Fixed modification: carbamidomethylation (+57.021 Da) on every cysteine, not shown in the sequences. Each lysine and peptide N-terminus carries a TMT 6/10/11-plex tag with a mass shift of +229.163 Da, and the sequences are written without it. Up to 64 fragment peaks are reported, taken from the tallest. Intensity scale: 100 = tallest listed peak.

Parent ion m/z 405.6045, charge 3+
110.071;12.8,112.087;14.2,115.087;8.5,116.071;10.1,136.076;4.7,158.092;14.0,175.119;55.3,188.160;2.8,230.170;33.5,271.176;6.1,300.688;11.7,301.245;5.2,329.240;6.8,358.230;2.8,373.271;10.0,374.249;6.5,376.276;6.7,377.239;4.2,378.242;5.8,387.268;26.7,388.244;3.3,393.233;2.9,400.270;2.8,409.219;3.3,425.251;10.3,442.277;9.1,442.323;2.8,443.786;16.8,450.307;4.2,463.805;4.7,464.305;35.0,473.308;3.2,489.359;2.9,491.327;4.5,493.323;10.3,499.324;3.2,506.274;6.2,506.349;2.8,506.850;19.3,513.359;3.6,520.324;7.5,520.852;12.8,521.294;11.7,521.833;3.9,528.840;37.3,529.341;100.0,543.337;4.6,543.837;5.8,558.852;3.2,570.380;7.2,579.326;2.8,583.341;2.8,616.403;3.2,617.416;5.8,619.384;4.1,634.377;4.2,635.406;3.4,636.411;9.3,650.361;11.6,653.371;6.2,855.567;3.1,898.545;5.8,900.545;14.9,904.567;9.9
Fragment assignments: 175.119 = y1, 464.305 = b5++, 230.170 = whole tag, 387.268 = b3++, 443.786 = y6++, 112.087 = imm(R-NH3), 158.092 = y1-NH3, 520.852 = b6++, 425.251 = y4-NH3, 442.277 = y4, 329.240 = b1, 271.176 = y2-NH3, 301.245 = a1, 400.270 = y5++
Peptide candidates:
  VSKPGLR (prob. 0.99)
Theoretical neutral mass: 1213.7912 Da | Error: +0.4 ppm | Backbone bonds with an ion: 5 of 6 | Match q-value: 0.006 | Species: Synechococcus elongatus

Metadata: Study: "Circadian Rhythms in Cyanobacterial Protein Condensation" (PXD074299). Organism of origin: Synechococcus elongatus PCC 7942 = FACHB-805. Pellet and supernatant proteins chloroform-methanol extracted, trypsin digested, TMT labelled and fractionated; nano C18 Reprosil column, 180 min ACN gradient, Orbitrap Fusion Lumos DDA top20 HCD. Sample conditions: strain: PCC 7942; time: dusk; extract: insoluble pellet fraction. Peptides were generated by digestion with trypsin. MS2 spectra: HCD, acquired on Orbitrap Fusion Lumos.